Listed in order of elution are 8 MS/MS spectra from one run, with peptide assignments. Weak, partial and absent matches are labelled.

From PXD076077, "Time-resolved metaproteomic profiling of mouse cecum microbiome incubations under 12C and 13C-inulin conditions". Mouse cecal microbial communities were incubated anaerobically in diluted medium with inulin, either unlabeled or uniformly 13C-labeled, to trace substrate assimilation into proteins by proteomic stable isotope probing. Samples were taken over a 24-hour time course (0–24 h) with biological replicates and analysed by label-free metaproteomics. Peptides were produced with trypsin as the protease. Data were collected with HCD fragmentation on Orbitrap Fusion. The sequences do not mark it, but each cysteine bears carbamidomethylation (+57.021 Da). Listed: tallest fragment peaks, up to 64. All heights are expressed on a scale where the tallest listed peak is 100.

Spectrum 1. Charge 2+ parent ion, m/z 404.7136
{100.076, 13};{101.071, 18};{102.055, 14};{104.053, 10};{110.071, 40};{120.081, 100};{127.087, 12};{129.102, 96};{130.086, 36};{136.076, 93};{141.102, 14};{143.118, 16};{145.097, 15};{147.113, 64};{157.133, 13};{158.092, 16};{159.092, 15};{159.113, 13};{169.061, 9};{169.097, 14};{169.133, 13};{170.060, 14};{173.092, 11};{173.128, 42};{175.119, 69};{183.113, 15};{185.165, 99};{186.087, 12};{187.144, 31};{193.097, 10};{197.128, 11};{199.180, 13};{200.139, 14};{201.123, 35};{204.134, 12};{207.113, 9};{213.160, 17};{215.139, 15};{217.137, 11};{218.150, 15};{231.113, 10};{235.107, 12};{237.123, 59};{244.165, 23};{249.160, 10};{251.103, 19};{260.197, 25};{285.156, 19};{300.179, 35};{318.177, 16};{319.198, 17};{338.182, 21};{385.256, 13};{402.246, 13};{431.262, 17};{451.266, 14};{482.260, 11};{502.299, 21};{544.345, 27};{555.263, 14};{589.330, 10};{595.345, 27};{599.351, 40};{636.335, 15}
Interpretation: unassigned

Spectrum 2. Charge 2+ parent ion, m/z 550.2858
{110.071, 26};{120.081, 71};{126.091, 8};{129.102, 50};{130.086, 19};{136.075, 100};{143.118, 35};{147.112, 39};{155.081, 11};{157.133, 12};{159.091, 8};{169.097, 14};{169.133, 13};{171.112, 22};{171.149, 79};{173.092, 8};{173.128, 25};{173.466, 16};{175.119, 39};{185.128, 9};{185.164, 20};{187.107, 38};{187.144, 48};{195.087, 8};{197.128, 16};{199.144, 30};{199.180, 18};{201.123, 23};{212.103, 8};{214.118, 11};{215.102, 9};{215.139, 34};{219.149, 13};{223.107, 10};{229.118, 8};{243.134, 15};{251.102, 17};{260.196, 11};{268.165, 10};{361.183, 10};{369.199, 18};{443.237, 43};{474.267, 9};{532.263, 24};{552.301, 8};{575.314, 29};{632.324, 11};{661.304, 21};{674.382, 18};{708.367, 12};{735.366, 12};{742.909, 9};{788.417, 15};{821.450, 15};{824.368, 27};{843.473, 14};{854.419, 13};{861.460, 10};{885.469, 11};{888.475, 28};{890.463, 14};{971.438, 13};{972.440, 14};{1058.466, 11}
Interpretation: DVPGVGDEALK (0.90)
Marked peaks: 129.102 y1-H2O, 130.086 y1-NH3, 147.112 y1, 187.107 a2, 215.102 b2, 260.196 y2, 443.237 y9 2+, 632.324 y6, 788.417 y8, 885.469 y9

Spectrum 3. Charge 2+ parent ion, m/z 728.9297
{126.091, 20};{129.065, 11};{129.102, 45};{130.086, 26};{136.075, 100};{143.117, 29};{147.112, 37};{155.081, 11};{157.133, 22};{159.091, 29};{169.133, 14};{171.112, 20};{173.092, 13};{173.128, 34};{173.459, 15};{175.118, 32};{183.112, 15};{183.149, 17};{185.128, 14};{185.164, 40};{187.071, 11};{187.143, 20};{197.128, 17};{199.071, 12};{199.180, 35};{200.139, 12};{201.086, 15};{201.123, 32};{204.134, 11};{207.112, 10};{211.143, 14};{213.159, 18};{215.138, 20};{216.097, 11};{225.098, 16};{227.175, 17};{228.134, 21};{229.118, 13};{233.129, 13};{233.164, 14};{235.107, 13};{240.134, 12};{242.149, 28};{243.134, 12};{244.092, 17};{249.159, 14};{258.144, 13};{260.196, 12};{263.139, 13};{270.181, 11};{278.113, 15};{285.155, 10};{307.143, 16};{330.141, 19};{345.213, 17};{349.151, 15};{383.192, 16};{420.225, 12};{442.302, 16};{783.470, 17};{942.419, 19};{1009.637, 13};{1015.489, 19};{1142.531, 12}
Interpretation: YGGAVLLGVNAPVVK (0.90)
Marked peaks: 129.102 y1-H2O, 130.086 y1-NH3, 136.075 imm(Y), 147.112 y1, 278.113 b3, 349.151 b4, 442.302 y4, 783.470 y8, 1009.637 y10

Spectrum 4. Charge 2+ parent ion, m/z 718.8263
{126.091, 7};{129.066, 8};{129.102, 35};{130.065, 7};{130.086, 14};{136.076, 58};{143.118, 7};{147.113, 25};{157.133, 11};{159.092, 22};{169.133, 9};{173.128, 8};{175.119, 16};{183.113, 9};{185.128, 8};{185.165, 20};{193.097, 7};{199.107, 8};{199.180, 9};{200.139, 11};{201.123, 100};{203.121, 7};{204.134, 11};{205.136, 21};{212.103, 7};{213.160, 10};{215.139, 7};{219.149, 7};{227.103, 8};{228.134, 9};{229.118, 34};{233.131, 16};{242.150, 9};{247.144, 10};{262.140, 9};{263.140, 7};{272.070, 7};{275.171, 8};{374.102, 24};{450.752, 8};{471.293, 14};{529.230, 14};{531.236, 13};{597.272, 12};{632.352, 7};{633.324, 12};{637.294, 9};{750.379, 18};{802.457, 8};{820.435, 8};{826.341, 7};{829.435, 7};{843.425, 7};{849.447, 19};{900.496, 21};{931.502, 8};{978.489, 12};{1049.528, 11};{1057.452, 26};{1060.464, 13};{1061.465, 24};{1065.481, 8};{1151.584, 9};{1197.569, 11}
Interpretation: no reliable match

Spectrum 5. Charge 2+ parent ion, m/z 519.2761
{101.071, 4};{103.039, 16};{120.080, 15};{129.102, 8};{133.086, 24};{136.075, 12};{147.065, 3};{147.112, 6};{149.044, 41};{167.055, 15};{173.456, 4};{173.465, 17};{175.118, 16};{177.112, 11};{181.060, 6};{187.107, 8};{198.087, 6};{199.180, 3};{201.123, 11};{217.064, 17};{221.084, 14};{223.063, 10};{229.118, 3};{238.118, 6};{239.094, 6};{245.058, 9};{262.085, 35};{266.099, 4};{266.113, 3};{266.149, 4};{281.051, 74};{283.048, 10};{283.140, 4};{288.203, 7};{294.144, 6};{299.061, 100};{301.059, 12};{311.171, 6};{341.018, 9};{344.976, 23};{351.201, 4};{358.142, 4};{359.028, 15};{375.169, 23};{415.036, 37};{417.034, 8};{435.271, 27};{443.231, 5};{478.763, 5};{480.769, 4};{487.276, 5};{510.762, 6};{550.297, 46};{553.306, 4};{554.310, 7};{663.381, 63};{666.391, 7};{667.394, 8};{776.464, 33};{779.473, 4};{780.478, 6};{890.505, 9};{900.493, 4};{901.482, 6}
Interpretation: M[Oxidation]NLLDFLR (0.99)
Marked peaks: 120.080 imm(F), 175.118 y1, 198.087 b2-CH4SO, 245.058 b2-NH3, 262.085 b2, 288.203 y2, 311.171 b3-CH4SO, 358.142 b3-NH3, 375.169 b3, 435.271 y3, 487.276 p-CH4SO 2+, 510.762 p-NH3 2+, 550.297 y4, 663.381 y5, 776.464 y6, 890.505 y7

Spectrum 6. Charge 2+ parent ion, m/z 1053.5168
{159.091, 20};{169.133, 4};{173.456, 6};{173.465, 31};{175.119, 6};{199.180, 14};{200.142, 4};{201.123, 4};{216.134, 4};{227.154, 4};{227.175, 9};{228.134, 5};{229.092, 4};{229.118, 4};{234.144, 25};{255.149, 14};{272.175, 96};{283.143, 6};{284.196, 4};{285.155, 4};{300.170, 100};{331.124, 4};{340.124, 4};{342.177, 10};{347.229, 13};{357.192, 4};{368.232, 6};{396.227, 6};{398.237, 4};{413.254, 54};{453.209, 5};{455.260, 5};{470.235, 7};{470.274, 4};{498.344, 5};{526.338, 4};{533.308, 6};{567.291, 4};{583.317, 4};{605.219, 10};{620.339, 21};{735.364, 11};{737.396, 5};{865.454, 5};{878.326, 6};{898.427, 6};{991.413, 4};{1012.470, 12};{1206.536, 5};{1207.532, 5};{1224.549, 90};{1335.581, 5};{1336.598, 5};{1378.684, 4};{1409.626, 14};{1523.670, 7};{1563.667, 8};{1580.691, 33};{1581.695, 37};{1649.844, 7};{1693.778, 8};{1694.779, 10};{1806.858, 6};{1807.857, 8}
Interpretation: none found

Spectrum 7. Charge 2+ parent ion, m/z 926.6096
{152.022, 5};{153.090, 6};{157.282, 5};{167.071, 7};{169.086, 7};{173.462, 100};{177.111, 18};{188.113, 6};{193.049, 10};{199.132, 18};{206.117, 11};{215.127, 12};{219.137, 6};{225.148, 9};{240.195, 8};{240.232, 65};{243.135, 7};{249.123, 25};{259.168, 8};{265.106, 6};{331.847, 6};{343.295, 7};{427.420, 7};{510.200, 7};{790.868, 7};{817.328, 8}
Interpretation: unidentified

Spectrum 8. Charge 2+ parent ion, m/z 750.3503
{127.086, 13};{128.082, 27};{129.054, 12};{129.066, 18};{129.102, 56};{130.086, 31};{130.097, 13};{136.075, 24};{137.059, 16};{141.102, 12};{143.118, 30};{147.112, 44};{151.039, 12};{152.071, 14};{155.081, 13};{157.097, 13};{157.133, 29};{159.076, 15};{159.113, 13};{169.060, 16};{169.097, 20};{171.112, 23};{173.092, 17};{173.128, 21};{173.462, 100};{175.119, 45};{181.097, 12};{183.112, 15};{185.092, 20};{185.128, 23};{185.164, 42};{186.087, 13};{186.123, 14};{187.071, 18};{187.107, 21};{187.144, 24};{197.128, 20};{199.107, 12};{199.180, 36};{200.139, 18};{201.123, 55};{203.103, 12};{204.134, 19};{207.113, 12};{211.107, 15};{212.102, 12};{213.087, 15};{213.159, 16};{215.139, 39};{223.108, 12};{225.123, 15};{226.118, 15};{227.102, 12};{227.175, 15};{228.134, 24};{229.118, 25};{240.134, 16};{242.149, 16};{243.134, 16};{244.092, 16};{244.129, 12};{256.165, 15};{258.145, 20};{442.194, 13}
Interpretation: no confident match